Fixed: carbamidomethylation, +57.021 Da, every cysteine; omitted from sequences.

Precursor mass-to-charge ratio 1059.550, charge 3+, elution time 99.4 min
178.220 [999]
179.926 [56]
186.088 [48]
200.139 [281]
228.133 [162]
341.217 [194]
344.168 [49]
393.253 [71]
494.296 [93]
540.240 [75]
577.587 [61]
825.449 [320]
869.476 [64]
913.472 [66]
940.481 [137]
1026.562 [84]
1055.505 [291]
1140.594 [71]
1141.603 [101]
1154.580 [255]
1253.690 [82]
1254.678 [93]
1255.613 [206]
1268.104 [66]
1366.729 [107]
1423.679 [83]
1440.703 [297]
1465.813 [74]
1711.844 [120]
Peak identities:
* 393.253 = y3 +FVK
* 494.296 = y4 +T
* 825.449 = y7 +PYA
* 940.481 = y8 +D
* 1055.505 = y9 +D
* 1154.580 = y10 +V
* 1255.613 = y11 +T
* 1440.703 = y13 +GQ
* 1711.844 = y16 +GDV
* 228.133 = b2 +NI
* 341.217 = b3 +I
* 1140.594 = b9
* 1253.690 = b10 +I
* 1465.813 = b12 +LV
* 1423.679 = y13-NH3
* 200.139 = a2
* 186.088 = int(GQ)
Candidates:
1) NIILEEGK[+114.0429]EILVGDVGQTVDDPYATFVK - high, 90%
PTMs: a diglycine remnant of ubiquitin on K8; Chemical formula: C142H226N34O48; Calculated mass: 3175.6289 Da; Intensity explained: 60%; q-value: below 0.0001; Protein match: Cofilin-1 (CFL1, P23528); Position in protein: 46-73; Measured neutral mass: 3175.628 Da

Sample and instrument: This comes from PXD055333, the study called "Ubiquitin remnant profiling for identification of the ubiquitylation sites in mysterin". Origin (species): Homo sapiens. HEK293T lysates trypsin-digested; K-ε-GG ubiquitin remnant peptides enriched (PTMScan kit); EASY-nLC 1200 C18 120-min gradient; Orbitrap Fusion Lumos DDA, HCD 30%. Experimental condition: strain: HEK293T; material: cells; genotype: mysterin ATPase mutant (K2426A/K2775A) overexpression; extract: K-ε-GG ubiquitin remnant peptide enrichment. Digestion protease: trypsin. Data were collected with HCD fragmentation on Orbitrap Fusion Lumos.